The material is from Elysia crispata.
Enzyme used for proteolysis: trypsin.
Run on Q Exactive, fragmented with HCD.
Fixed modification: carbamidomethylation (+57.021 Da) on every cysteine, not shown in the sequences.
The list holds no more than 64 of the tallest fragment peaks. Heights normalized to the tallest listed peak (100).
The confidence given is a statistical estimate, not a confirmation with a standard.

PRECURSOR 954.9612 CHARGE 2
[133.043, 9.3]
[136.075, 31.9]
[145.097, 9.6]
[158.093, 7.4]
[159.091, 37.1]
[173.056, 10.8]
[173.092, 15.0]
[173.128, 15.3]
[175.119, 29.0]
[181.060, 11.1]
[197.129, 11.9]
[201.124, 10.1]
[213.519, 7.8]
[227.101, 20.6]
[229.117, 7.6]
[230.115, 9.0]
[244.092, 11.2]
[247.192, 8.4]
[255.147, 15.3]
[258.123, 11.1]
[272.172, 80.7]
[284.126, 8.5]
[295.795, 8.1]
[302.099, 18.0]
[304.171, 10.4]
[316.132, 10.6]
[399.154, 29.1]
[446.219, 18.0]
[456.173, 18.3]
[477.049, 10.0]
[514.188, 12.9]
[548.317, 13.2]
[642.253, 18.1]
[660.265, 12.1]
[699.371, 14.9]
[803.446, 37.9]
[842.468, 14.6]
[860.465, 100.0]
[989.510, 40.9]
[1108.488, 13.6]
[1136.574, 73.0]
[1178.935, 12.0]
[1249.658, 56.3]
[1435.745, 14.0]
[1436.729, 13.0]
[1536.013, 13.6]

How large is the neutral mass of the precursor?
The value is 1907.908 Da, the product of (m/z − 1.00728) and 2.

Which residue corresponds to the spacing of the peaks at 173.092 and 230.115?
Peak-to-peak difference 57.023; matches glycine (G), residue mass 57.021.

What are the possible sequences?
TAGDEWLFEGPGTYIPR
Match probability: 99%

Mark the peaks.
860.465 = y8, 272.172 = y2, 1136.574 = y10, 1249.658 = y11, 989.510 = y9, 803.446 = y7, 159.091 = Imm-W, 136.075 = Imm-Y, 175.119 = y1, 456.173 = b5-H2O, 642.253 = b6-H2O, 302.099 = int(GDE), 255.147 = y2-NH3, 173.092 = b2, 842.468 = y8-H2O, 1435.745 = y12, 548.317 = y4, 660.265 = b6, 244.092 = int(AGD), 173.056 = int(GD), 316.132 = int(EW), 145.097 = a2, 230.115 = b3, 284.126 = int(EGP), 158.093 = y1-NH3

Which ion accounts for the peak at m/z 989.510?
m/z 989.510: y9, the last 9 residues (EGPGTYIPR), charge 1+.